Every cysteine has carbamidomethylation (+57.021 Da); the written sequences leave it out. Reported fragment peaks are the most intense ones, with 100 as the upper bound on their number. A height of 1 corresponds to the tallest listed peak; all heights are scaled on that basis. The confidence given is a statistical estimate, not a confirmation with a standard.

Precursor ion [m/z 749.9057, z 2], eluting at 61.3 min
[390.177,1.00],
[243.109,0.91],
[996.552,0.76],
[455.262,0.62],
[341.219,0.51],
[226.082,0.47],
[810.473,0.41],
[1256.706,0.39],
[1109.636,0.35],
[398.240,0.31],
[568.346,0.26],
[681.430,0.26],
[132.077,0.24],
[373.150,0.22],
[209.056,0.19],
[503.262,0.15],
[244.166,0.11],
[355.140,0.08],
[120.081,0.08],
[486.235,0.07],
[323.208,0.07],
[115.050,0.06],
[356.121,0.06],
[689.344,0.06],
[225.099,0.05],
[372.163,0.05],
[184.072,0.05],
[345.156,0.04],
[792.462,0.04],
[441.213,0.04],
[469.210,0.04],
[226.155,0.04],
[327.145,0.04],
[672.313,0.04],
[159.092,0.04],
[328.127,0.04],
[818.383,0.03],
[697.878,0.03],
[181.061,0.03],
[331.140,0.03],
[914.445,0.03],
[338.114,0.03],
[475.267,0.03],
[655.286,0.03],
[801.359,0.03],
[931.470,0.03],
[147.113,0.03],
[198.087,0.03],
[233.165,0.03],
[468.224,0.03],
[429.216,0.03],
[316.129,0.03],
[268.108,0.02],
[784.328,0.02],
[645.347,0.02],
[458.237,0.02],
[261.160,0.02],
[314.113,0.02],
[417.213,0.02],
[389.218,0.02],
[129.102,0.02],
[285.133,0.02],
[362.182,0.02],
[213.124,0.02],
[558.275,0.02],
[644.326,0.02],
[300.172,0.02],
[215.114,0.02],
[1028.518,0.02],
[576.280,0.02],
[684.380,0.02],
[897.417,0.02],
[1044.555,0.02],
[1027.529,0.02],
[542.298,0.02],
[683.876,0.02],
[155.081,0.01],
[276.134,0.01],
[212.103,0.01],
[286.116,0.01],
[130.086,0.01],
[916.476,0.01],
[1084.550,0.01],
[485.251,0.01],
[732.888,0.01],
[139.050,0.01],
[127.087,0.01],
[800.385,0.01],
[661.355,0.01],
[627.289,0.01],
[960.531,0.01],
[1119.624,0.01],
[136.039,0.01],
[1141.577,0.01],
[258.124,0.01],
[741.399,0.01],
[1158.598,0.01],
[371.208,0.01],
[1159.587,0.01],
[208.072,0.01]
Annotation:
147.113 y1 +K
244.166 y2 +P
341.219 y3 +P
398.240 y4 +G
455.262 y5 +G
568.346 y6 +I
681.430 y7 +L
810.473 y8 +E
996.552 y9 +W
1109.636 y10 +L
1256.706 y11 +F
243.109 b2 +NQ
390.177 b3 +F
503.262 b4 +L
689.344 b5 +W
818.383 b6 +E
931.470 b7 +L
1044.555 b8 +I
1158.598 b10 +GG
129.102 y1-H2O
130.086 y1-NH3
226.155 y2-H2O
323.208 y3-H2O
792.462 y8-H2O
683.876 y12-H2O(2+)
225.099 b2-H2O
226.082 b2-NH3
372.163 b3-H2O
373.150 b3-NH3
485.251 b4-H2O
486.235 b4-NH3
672.313 b5-NH3
801.359 b6-NH3
914.445 b7-NH3
1027.529 b8-NH3
1084.550 b9-NH3
1141.577 b10-NH3
215.114 a2
362.182 a3
475.267 a4
741.399 prec-NH3(2+)
115.050 int GG
127.087 int GP-CO
155.081 int GP
212.103 int GGP
233.165 int FL-CO
261.160 int FL
276.134 int QF
300.172 int LW
316.129 int WE
389.218 int QFL
429.216 int LWE
542.298 int LWEL
576.280 int FLWE
120.081 imm F
159.092 imm W
684.380 y12-H2O(2+) iso1
Candidate: NQFLWELIGGPPK [secure]
Elemental formula: C72H107N17O18
Precursor error: -0.8 ppm
Backbone bonds with an ion: 11 of 12
Protein match: Thrombospondin-2 (THBS2, P35442)
Protein positions: 301-313
Species: Homo sapiens
Precursor neutral mass: 1497.797 Da

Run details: Sample from Homo sapiens. The peptide ions were fragmented by HCD.